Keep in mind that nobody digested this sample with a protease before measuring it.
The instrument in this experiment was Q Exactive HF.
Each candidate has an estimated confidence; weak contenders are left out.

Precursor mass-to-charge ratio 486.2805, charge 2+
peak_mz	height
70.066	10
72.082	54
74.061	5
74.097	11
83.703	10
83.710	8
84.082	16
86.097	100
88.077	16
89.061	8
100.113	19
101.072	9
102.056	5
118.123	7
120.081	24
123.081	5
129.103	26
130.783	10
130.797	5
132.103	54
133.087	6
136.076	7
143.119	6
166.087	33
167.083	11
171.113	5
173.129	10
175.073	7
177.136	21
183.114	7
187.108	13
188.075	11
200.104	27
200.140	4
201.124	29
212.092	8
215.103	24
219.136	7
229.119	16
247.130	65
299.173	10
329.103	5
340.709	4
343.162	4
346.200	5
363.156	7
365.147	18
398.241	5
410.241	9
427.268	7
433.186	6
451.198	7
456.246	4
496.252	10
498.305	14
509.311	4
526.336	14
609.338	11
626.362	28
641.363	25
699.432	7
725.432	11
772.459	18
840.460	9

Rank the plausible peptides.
{"AQKGLQVDL": "99%"}

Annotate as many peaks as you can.
72.082 imm V, 84.082 imm K-17, 86.097 imm L/I, 101.072 imm Q, 132.103 y(1), 143.119 int GL-28, 171.113 int GL, 187.108 int VD-28, 200.104 b(2), 215.103 int VD, 229.119 y(2)-18, 247.130 y(2), 299.173 int GLQ, 343.162 int QVD, 346.200 y(3), 398.241 int GLQV, 427.268 int QKGL, 456.246 y(4)-18, 498.305 b(5), 609.338 b(6)-17, 626.362 b(6), 725.432 b(7), 772.459 y(7), 840.460 b(8)

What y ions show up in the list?
y1, y2, y3 and y7.

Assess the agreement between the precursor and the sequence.
Compared with the calculated m/z (486.2796), the error amounts to +1.7 ppm.

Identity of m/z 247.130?
Ion y(2) is the peak at m/z 247.130: the last 2 residues (DL), charge 1+.